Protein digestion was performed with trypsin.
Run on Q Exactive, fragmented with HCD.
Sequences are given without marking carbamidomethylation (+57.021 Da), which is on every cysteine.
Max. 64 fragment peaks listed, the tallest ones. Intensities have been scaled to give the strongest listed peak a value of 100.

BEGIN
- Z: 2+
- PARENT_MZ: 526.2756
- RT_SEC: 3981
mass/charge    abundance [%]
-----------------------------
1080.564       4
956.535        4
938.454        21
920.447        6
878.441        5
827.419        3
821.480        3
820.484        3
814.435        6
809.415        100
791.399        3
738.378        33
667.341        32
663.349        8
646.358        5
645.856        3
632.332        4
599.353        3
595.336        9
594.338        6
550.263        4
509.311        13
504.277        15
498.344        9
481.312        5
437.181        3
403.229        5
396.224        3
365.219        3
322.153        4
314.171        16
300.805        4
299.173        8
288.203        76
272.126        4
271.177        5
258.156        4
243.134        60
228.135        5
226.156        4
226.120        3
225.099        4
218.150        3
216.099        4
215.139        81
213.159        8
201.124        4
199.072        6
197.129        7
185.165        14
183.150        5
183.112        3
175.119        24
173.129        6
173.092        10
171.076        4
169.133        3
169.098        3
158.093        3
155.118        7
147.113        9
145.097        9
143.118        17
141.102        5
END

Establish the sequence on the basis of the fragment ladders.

The precursor appears at m/z 526.2756 with charge 2+; its neutral mass is 1050.537 Da.

With water plus a proton (19.018) as the starting point, the y ladder from the C-terminus reads:
y1 175.119: +156.101 = R
y2 288.203: +113.084 = L/I
y3 403.229: +115.026 = D
y4 504.277: +101.048 = T
y5 667.341: +163.064 = Y
y6 738.378: +71.037 = A
y7 809.415: +71.037 = A
y8 938.454: +129.039 = E
From the end of the y ladder to the whole peptide (MH+): 113.09 = L/I

b ladder, read from the N-terminal end, beginning with a proton (1.007):
b2 243.134: +242.127 = a gap that may be E + L/I, or K + N (this step gives no order)
b3 314.171: +71.037 = A

LEAAYTDLR is the matched peptide, and its calculated mass is 1050.535 Da. Telling L from I takes more than these masses.

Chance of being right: 0.99
Matched peaks:
ion	m/z
y1-NH3	158.093
y1	175.119
a2	215.139
b2	243.134
y2-NH3	271.177
int. EAA	272.126
y2	288.203
b3	314.171
y3	403.229
y4	504.277
y5	667.341
y6	738.378
y7-H2O	791.399
y7	809.415
y8-H2O	920.447
y8	938.454